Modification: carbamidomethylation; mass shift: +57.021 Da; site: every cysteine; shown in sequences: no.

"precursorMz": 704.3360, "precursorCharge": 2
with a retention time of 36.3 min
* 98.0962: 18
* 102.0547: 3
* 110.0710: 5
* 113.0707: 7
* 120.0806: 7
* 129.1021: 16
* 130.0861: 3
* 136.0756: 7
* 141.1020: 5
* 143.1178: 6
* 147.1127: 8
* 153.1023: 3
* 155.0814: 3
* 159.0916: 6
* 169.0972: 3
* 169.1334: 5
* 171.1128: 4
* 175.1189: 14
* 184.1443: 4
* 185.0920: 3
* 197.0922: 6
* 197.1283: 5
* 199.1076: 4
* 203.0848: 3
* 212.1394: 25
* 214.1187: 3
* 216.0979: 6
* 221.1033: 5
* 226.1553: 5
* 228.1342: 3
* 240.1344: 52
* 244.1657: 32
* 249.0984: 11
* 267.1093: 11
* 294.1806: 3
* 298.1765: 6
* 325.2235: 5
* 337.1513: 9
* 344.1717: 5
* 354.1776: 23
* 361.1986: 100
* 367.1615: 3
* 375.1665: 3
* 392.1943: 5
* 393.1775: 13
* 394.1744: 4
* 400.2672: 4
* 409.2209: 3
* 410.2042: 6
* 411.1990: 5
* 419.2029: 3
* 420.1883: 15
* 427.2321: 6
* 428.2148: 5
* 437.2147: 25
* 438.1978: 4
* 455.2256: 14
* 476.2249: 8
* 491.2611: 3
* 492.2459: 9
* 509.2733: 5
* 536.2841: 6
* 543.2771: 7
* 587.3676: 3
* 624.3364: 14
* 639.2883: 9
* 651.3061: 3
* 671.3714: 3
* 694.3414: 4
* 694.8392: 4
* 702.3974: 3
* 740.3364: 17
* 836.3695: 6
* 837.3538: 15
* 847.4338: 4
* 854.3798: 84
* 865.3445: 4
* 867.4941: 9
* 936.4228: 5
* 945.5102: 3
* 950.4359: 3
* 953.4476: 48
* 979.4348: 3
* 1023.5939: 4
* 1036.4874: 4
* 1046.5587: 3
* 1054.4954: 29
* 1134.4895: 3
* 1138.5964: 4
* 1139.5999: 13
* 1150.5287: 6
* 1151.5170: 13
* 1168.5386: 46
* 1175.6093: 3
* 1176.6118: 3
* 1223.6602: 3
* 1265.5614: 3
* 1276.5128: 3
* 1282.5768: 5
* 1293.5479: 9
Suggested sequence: (+26)-VNNTVNTYDWR
How sure: favoured, 80%
Measured neutral mass: 1406.657 Da
Assigned peaks: 361.1986 = y(2)+, 854.3798 = y(6)+, 240.1344 = b(2)+, 953.4476 = y(7)+, 1168.5386 = y(9)+, 1054.4954 = y(8)+, 437.2147 = b(4)-H2O+, 212.1394 = a(2)+, 354.1776 = b(3)+, 98.0962 = a(1)+, 740.3364 = y(5)+, 837.3538 = y(6)-NH3+, 175.1189 = y(1)+, 455.2256 = b(4)+, 1151.5170 = y(9)-NH3+, 337.1513 = b(3)-NH3+, 639.2883 = y(4)+, 476.2249 = y(3)+, 136.0756 = Y immonium, 536.2841 = b(5)-H2O+, 836.3695 = y(6)-H2O+, 216.0979 = int. NT, 159.0916 = W immonium, 1150.5287 = y(9)-H2O+, 427.2321 = a(4)+, 1282.5768 = y(10)+, 344.1717 = y(2)-NH3+, 936.4228 = y(7)-NH3+, 438.1978 = b(4)-NH3+, 1036.4874 = y(8)-H2O+, 1265.5614 = y(10)-NH3+, 214.1187 = int. VN, 651.3061 = b(6)-NH3+

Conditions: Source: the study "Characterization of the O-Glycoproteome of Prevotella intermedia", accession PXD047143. The origin of the sample is Prevotella intermedia ATCC 25611 = DSM 20706. Conditions of this sample: strain: ATCC 25611. Cleaved with trypsin. The instrument in this experiment was Orbitrap Fusion Lumos.